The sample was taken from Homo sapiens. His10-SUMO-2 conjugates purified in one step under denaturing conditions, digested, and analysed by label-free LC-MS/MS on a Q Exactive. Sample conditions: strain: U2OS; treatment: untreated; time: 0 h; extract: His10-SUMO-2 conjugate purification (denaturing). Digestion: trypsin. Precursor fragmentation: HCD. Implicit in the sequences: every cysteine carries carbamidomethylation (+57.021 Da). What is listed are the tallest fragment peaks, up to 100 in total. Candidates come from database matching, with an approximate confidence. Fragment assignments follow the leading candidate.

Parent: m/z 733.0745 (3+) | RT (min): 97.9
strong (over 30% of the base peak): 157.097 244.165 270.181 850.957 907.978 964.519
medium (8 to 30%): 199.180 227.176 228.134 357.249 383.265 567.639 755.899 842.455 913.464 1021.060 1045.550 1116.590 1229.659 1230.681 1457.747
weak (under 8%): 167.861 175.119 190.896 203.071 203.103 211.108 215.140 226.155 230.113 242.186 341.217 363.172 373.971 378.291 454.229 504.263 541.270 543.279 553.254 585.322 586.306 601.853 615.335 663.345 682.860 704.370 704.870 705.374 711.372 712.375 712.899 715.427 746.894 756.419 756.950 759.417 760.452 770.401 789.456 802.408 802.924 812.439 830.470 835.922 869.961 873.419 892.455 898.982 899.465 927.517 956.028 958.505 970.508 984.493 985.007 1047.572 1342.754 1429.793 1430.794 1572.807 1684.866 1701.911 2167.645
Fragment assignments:
244.165,y2 +PK
357.249,y3 +L
715.427,y6 +ETK
1045.550,y9 +SQD
1116.590,y10 +A
1229.659,y11 +L
615.335,y11^2
1342.754,y12 +L
1429.793,y13 +S
850.957,y16^2 +PSS
907.978,y17^2 +N
964.519,y18^2 +I
1021.060,y19^2 +I
157.097,b1 +[Carbamyl]-I
270.181,b2 +I
383.265,b3 +I
226.155,y2-H2O
898.982,y17-H2O^2
899.465,y17-NH3^2
242.186,a2
199.180,internal II-CO
227.176,internal II
228.134,internal IN
341.217,internal IIN
585.322,internal PSSSLL
1430.794,y13 isotope
Putative peptide: [Carbamyl]-IIINPSSSLLASQDETKLPK - confident, 99%
Mods: carbamylation on the N-terminus; Chemical formula: C96H165N25O33; Bonds covered: 12 of 19; Neutral mass: 2196.202 Da